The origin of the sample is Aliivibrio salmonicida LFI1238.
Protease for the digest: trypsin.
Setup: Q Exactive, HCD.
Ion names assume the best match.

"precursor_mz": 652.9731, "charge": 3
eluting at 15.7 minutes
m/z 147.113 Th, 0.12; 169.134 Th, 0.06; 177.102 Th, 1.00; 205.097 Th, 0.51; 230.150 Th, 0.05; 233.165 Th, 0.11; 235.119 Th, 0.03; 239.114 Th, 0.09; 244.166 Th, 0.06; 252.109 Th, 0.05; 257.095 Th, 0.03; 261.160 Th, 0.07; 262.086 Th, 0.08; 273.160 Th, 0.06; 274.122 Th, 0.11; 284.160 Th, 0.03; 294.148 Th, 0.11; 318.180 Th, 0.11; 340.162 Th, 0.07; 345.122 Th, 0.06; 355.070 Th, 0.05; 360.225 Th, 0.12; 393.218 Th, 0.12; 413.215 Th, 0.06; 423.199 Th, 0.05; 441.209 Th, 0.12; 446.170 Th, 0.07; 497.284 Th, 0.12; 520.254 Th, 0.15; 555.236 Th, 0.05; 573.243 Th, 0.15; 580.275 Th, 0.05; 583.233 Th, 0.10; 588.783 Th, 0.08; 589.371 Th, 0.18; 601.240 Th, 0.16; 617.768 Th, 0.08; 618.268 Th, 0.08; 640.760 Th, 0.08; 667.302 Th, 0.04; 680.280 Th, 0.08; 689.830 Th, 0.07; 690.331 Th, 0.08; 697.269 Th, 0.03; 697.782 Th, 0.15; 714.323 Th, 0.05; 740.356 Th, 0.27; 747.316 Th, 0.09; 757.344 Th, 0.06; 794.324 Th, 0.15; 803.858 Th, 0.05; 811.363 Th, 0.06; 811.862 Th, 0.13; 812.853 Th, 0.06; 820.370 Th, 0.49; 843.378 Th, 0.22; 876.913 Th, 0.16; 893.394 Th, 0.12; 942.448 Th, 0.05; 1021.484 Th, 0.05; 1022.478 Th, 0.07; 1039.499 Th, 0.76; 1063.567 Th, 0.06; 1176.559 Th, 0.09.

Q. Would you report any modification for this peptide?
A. Yes, it has carbamidomethylation on C4 and carbamidomethylation on C12.

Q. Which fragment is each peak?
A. y1 147.11 | y3 360.23 | y4 497.28 | y7 843.38 | y8 942.45 | y9 1039.50 | y9(2+) 520.25 | y10 1176.56 | y10(2+) 588.78 | y12(2+) 689.83 | y13(2+) 740.36 | y14(2+) 820.37 | y15(2+) 876.91 | b2 205.10 | b3 318.18 | y9-H2O 1021.48 | y9-NH3 1022.48 | y10-NH3(2+) 580.28 | y14-H2O(2+) 811.36 | y14-NH3(2+) 811.86 | a2 177.10 | int FI-CO 233.17 | int HP 235.12 | int TH 239.11 | int HN 252.11 | int FI 261.16 | int C[Carbamidomethyl]T 262.09 | int IC[Carbamidomethyl] 274.12 | int TTH 340.16 | int TTTH 441.21 | int VGC[Carbamidomethyl]E 446.17 | int PVGC[Carbamidomethyl]EH 680.28 | y12(2+) isotope 690.33

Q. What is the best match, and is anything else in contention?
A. GFIC[Carbamidomethyl]TTTHPVGC[Carbamidomethyl]EHNVK
Confidence: 99%

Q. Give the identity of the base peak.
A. m/z 177.102 represents a2, namely the first 2 residues (GF), charge 1+, minus CO.

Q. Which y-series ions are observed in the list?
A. y1, y3, y4, y7, y8, y9, y10, y12, y13, y14 and y15.